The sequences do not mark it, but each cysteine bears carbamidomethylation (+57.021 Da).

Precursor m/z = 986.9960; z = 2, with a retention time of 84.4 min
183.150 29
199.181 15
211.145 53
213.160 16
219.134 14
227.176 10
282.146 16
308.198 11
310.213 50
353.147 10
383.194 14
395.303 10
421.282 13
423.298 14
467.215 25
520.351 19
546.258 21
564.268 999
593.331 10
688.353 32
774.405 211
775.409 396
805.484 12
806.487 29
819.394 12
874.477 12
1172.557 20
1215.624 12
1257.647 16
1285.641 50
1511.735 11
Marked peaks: 219.134 y2, 688.353 y7, 1215.624 y11, 227.176 b2, 1172.557 b10, 1285.641 b11, 1511.735 b13, 819.394 b15-18^2, 199.181 a2, 1257.647 a11
Sequence: LLDSSNQEERLPEGSVSL (highly likely)
PTMs: none | Formula: C82H137N23O33 | Precursor error: +1.3 ppm | Explained intensity: 9% | Cleavages seen: 6 of 17 | Organism: Homo sapiens | Specificity: one end was not made by the enzyme | Residues the ladder does not order: D3-Q7, E8-R10, P12-E13, G14-V16, S17-L18

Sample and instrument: Sample species: Homo sapiens. The enzyme used for digestion was chymotrypsin. The fragmentation method was HCD.